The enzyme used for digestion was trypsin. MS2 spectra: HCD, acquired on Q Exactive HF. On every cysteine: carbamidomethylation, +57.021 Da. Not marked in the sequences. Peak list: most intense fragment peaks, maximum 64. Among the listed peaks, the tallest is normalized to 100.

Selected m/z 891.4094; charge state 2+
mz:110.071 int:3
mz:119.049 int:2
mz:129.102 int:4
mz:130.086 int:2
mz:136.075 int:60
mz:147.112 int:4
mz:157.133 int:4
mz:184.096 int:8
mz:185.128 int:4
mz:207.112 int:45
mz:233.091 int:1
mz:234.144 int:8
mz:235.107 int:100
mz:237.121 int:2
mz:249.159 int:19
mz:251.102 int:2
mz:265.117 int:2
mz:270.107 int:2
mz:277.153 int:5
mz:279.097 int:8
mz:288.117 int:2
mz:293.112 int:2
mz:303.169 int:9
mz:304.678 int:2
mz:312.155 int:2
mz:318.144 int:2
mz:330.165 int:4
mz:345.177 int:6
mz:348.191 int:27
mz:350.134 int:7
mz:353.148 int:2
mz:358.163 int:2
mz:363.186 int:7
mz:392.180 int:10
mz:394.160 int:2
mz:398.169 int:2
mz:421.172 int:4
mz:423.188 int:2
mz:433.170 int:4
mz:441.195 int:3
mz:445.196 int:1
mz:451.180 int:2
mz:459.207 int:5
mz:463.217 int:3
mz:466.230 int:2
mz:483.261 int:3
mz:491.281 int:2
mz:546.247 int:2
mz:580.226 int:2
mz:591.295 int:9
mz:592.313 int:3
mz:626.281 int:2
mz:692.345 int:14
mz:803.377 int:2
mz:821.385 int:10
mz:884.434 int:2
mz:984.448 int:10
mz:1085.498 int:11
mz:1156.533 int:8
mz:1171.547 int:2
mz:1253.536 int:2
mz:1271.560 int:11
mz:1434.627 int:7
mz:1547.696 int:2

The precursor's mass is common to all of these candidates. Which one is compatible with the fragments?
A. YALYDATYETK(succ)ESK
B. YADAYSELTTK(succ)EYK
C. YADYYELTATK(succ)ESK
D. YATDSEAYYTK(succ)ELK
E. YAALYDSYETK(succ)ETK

A.

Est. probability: 0.99
Peak annotations:
y1-H2O: 129.102
y1-NH3: 130.086
Imm-Y: 136.075
y1: 147.112
int. AL-CO: 157.133
int. AL: 185.128
a2: 207.112
y2: 234.144
b2: 235.107
int. TY-CO: 237.121
int. LY-CO: 249.159
int. YD-CO: 251.102
int. TY: 265.117
int. DAT-H2O: 270.107
int. LY: 277.153
int. YD: 279.097
int. DAT: 288.117
int. YE: 293.112
int. TK(succ)-H2O: 312.155
int. TK(succ): 330.165
y3-H2O: 345.177
b3: 348.191
int. YDA: 350.134
y3: 363.186
int. LYD: 392.180
int. TYE: 394.160
int. ETK(succ)-H2O: 441.195
int. YDAT: 451.180
int. ETK(succ): 459.207
int. ALYD: 463.217
y4: 591.295
b5: 626.281
y5: 692.345
y6-H2O: 803.377
y6: 821.385
y7: 984.448
y8: 1085.498
y9: 1156.533
y10: 1271.560
y11: 1434.627
y12: 1547.696